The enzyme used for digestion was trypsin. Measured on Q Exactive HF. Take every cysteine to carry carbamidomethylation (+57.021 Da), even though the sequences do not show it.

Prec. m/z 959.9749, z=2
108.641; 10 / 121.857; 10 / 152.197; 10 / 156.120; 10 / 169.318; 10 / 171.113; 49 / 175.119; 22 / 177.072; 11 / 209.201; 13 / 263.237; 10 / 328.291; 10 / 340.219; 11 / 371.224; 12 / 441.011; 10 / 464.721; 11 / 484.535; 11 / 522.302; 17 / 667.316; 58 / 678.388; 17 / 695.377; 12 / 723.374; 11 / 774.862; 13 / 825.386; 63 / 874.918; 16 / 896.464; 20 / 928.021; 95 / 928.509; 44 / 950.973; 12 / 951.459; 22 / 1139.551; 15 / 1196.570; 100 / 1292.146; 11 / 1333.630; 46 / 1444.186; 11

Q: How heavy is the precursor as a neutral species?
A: Neutral mass = 2 × (m/z − 1.00728) = 1917.935 Da.

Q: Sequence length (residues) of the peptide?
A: It has 19 residues.

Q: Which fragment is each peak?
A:
* 175.119 = y(1)
* 522.302 = y(4)
* 678.388 = y(6)
* 896.464 = y(8)
* 1139.551 = y(10)
* 1196.570 = y(11)
* 1333.630 = y(12)
* 667.316 = y(12)^2
* 774.862 = y(15)^2
* 825.386 = y(16)^2
* 874.918 = y(17)^2
* 171.113 = b(2)
* 371.224 = b(4)
* 723.374 = b(8)
* 695.377 = a(8)
* 950.973 = precursor-H2O^2
* 951.459 = precursor-NH3^2

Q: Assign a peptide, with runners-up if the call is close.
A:
1. VAVTGGTHGNEMSGVYLAR | 99%